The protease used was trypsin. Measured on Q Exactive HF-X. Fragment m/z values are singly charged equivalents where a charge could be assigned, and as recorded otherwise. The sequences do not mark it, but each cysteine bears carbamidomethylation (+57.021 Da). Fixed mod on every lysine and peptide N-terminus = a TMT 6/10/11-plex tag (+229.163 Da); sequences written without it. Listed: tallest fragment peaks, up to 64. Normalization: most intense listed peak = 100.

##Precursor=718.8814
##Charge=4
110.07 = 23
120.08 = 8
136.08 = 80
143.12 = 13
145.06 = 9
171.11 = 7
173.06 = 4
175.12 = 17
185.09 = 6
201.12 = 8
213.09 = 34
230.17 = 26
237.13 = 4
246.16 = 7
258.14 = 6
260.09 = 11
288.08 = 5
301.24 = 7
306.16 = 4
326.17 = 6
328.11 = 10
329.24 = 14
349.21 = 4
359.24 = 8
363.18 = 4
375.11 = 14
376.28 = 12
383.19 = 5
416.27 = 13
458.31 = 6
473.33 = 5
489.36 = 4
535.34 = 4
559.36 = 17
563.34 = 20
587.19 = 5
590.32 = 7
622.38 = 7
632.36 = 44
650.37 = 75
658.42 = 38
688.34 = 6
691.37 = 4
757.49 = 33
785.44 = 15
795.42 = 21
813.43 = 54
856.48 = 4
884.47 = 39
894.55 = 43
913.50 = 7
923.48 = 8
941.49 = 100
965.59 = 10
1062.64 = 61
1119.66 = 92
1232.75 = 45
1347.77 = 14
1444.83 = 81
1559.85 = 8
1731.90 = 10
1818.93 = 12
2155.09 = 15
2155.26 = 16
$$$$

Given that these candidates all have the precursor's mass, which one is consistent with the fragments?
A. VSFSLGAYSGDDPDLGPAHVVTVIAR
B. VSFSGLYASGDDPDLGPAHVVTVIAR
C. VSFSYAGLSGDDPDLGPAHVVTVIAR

C
b and y ions matched to peaks: 21 for A, 21 for B and 24 for C.

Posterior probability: 0.99
Interpreted peaks: 175.12 is y1 +R, 246.16 is y2 +A, 359.24 is y3 +I, 458.31 is y4 +V, 559.36 is y5 +T, 658.42 is y6 +V, 757.49 is y7 +V, 894.55 is y8 +H, 965.59 is y9 +A, 1062.64 is y10 +P, 1119.66 is y11 +G, 1232.75 is y12 +L, 1347.77 is y13 +D, 1444.83 is y14 +P, 1559.85 is y15 +D, 1731.90 is y17 +GD, 1818.93 is y18 +S, 329.24 is b1 +V, 416.27 is b2 +S, 563.34 is b3 +F, 650.37 is b4 +S, 813.43 is b5 +Y, 884.47 is b6 +A, 941.49 is b7 +G, 632.36 is b4-H2O, 795.42 is b5-H2O, 923.48 is b7-H2O, 301.24 is a1, 535.34 is a3, 622.38 is a4, 785.44 is a5, 856.48 is a6, 913.50 is a7, 143.12 is internal-GL-CO, 145.06 is internal-SG, 171.11 is internal-GL, 173.06 is internal-GD, 185.09 is internal-DP-CO, 201.12 is internal-LS, 213.09 is internal-DP, 237.13 is internal-HV, 258.14 is internal-GLS, 260.09 is internal-SGD, 288.08 is internal-GDD, 306.16 is internal-PAH, 326.17 is internal-PDL, 328.11 is internal-DDP, 363.18 is internal-GPAH, 375.11 is internal-SGDD, 383.19 is internal-PDLG, 110.07 is imm. H, 120.08 is imm. F, 136.08 is imm. Y, 230.17 is whole tag